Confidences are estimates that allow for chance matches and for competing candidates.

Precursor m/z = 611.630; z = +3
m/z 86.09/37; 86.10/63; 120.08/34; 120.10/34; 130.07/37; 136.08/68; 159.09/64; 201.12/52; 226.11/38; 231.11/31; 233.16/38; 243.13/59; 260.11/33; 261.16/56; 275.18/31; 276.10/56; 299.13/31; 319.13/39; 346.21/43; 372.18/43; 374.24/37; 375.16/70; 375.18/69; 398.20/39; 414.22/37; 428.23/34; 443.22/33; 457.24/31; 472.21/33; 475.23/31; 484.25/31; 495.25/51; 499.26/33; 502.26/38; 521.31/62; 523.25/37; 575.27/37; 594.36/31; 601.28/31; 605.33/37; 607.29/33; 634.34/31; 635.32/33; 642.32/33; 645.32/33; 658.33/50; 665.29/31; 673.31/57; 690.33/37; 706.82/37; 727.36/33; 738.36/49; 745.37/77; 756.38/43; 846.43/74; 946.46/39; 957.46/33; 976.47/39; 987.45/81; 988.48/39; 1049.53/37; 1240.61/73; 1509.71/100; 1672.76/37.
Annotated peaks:
y3: 346.21
y7: 846.43
y11^2: 673.31
b2: 276.10
b3: 375.16
b6: 745.37
y4-H2O: 457.24
y8-H2O: 957.46
imm(L/I): 86.09
Peptide: [Carbamidomethyl]-SMVLEQLEEELEAQK (0.30) / NM[Oxidation]ILEQLEEELEAQK (0.05)
Another sequence also explains some of the peaks.
Neutral mass: 1831.868 Da

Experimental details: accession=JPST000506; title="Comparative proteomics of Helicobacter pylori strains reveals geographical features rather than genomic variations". Recorded for this sample: organism: Helicobacter pylori. Cleaved with trypsin.